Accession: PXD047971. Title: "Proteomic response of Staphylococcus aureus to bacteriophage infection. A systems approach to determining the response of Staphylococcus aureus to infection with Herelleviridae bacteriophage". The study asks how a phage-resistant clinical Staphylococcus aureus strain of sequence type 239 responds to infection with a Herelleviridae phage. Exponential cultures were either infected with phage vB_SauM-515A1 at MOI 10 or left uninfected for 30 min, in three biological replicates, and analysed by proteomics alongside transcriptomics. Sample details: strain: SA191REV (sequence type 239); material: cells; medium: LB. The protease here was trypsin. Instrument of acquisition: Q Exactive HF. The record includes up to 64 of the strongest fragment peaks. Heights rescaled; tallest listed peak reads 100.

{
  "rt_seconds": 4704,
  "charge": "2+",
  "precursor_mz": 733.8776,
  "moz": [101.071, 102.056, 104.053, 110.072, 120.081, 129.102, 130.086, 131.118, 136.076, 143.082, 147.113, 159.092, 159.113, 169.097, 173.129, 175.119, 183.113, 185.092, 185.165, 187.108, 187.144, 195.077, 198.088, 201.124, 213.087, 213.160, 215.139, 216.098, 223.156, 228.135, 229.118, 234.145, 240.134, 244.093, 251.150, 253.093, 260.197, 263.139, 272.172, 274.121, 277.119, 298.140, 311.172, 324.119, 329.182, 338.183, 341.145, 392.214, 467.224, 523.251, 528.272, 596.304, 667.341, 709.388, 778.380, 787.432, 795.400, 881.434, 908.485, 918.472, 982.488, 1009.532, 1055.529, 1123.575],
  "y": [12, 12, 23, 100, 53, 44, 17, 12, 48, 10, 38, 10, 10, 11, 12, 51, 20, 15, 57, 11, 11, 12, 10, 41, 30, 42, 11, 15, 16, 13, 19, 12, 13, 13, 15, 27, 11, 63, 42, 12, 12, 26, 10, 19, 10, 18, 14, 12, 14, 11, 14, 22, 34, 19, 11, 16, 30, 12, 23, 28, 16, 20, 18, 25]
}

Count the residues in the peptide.
A total of 12 residues.

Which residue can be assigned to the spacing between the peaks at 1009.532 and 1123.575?
Taking the difference yields 114.043, in agreement with asparagine (N), residue mass 114.043.

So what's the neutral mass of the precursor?
Result 1465.741 Da; calc: (m/z − 1.00728) × 2.

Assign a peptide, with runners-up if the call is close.
ETLNTLQSLYER
How sure: 0.99

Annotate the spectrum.
101.071 → immonium Q
102.056 → a1
136.076 → immonium Y
175.119 → y1
213.087 → b2-H2O
311.172 → int. TLN-H2O
329.182 → int. TLN
467.224 → y3
667.341 → y5
778.380 → y6-NH3
795.400 → y6
908.485 → y7
1009.532 → y8
1123.575 → y9
Further peaks fit a co-eluting peptide: VILC(+57.02)TGDIGFSASK/2 at m/z 734.38, with y1 147.113, b2 213.160, y2 234.145, y4 392.214, y6 596.304, y7 709.388, y9 881.434, y10 982.488